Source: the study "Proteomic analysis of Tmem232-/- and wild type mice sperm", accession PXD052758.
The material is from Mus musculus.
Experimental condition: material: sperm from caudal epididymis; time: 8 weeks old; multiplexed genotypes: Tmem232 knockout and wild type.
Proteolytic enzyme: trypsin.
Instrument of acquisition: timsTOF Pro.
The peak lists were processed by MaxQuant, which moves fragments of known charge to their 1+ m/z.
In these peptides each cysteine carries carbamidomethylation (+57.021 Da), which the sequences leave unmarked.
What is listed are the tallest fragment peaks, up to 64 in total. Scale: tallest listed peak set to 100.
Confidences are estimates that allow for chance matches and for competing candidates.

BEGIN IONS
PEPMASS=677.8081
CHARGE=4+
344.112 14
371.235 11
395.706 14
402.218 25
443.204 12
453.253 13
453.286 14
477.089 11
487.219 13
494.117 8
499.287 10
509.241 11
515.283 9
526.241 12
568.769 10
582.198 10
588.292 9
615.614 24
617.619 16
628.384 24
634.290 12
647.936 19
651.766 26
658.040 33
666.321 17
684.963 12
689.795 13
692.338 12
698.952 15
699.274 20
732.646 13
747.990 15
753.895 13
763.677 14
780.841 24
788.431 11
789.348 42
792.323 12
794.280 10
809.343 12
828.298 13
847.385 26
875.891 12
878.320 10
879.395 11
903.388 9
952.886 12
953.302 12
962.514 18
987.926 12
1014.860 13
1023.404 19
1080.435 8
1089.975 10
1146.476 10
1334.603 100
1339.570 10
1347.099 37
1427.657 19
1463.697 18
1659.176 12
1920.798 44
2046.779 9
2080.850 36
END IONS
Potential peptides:
- CKILICDNNDQTSRCNQGCVPR, probability 90%
Mods: only the fixed ones | Chemical formula: C105H178N38O38S4 | Precursor error: -0.5 ppm | Backbone bonds with an ion: 9 of 21 | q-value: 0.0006 | Taxon: Mus musculus | Measured neutral mass: 2707.203 Da
Assignments: 371.235 -> y3; 402.218 -> b3; 509.241 -> b8++; 588.292 -> y5; 628.384 -> b5; 780.841 -> y13-NH3++; 789.348 -> y13++; 903.388 -> y15++; 987.926 -> b16-H2O++; 1334.603 -> y11; 1920.798 -> y16; 2080.850 -> y17